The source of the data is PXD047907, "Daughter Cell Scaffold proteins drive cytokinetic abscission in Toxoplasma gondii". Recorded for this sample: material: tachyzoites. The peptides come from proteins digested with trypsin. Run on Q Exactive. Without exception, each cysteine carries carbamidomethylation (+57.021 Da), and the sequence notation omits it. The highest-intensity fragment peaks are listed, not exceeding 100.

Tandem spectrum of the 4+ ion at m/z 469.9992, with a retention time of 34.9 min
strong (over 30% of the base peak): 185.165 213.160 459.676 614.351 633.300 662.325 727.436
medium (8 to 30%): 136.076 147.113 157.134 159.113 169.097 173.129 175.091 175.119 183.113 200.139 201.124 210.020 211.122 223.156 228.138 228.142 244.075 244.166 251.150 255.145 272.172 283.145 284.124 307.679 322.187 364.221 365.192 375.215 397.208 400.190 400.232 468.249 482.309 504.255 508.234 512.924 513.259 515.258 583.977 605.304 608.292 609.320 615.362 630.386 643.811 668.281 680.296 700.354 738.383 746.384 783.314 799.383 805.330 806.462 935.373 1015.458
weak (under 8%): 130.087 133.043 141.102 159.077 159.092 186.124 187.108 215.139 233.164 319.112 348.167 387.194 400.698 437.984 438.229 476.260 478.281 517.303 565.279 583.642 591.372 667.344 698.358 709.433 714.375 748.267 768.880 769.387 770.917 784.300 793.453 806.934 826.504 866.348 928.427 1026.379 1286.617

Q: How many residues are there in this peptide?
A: The peptide has 16 residues.

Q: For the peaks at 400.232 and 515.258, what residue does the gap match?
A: Gap 115.026: aspartate (D), residue mass 115.027.

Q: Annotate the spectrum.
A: y1 = 175.119 | a2 = 200.139 | b2 = 228.138 | y2-NH3 = 255.145 | y2 = 272.172 | int. HLA = 322.187 | int. NIH = 365.192 | b7^2 = 375.215 | y3 = 400.232 | b4 = 478.281 | y8^2 = 508.234 | y13^3 = 512.924 | y13^3 M+1 = 513.259 | y4 = 515.258 | y10^2 = 608.292 | y11^2 = 643.811 | y5 = 662.325 | y12^2 = 700.354 | y13^2 = 768.880 | y13^2 M+1 = 769.387 | y6 = 799.383 | y7 = 928.427 | y8 = 1015.458 | y11 = 1286.617

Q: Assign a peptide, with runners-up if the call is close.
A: LNIHLASLSEHFDQPR
Certainty: 99%

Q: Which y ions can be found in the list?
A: y1, y2, y3, y4, y5, y6, y7, y8, y10, y11, y12 and y13.

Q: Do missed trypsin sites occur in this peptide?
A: Missed cleavages: none.